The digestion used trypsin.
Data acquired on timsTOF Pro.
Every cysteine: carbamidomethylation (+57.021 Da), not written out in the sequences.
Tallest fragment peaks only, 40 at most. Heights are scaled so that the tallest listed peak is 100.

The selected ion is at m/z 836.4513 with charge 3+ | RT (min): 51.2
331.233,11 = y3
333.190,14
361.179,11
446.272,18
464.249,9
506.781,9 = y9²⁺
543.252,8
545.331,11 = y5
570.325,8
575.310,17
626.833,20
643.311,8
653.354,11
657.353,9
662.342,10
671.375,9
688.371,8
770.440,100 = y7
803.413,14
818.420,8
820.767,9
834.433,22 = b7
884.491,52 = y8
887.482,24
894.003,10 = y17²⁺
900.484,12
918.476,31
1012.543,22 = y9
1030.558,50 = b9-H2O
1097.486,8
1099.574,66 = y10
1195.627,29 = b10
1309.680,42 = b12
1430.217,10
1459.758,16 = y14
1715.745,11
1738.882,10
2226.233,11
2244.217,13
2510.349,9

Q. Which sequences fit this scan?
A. YTNLTQLTIFGGVSQNPQVDALK
Confidence: very likely